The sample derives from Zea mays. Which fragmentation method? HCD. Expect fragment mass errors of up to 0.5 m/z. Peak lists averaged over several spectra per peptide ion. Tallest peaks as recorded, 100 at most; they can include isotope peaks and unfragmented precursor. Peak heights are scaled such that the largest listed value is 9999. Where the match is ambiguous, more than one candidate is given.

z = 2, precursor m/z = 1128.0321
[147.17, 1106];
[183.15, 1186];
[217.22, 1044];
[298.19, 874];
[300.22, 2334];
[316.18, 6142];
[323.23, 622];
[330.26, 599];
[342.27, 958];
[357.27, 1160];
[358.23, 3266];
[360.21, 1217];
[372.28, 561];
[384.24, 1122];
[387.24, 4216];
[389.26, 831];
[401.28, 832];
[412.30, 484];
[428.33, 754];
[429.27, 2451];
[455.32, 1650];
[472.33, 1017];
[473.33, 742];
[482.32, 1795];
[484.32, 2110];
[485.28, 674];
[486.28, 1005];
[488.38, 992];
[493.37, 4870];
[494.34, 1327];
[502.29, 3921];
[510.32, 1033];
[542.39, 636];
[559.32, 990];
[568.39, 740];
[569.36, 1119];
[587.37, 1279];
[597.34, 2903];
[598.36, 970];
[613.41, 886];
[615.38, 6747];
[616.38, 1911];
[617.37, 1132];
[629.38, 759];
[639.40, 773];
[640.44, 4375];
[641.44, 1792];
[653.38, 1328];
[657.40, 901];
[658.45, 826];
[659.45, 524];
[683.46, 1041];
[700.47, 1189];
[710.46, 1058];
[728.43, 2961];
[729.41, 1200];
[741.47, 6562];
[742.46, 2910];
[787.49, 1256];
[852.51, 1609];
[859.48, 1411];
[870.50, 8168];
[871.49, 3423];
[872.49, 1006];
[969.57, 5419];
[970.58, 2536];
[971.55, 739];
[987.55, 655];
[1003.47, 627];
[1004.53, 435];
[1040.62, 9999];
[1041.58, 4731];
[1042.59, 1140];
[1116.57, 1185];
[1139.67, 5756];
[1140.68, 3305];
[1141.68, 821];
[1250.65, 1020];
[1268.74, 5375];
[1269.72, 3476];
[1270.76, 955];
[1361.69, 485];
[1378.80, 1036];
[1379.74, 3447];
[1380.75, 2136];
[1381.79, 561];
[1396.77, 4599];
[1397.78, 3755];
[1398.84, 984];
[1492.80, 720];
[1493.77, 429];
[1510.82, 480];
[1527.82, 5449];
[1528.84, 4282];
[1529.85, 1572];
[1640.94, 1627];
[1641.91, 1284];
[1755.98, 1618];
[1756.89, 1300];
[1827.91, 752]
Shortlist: {"IDEAADLMQEVAVETFGSMAK": 0.99}
Elemental formula: C96H155N23O35S2; Calculated monoisotopic mass: 2254.0497 Da; Share of listed intensity explained: 69%; Bond coverage: 15 of 20
Peak assignments: y1 at 147.17; y5 at 493.37; y6 at 640.44; y7 at 741.47; y8 at 870.50; y9 at 969.57; y10 at 1040.62; y11 at 1139.67; y12 at 1268.74; y13 at 1396.77; y14 at 1527.82; y15 at 1640.94; y16 at 1755.98; b3 at 358.23; b4 at 429.27; b6 at 615.38; b7 at 728.43; b8 at 859.48; b9 at 987.55; b10 at 1116.57; y8-H2O at 852.51; y13-H2O at 1378.80; y13-NH3 at 1379.74; y14-NH3 at 1510.82; b4-NH3 at 412.30; b5-H2O at 482.32; b6-H2O at 597.34; b7-H2O at 710.46; a3 at 330.26; a4 at 401.28; a5 at 472.33; a6 at 587.37; a7 at 700.47; y5 13C at 494.34; b6-H2O 13C at 598.36; b6 13C at 616.38; y6 13C at 641.44; b7 13C at 729.41; y7 13C at 742.46; y8 13C at 871.49; y10 13C at 1041.58; y11 13C at 1140.68; y12 13C at 1269.72; y13-NH3 13C at 1380.75; y13 13C at 1397.78; y14 13C at 1528.84; y15 13C at 1641.91; y16 13C at 1756.89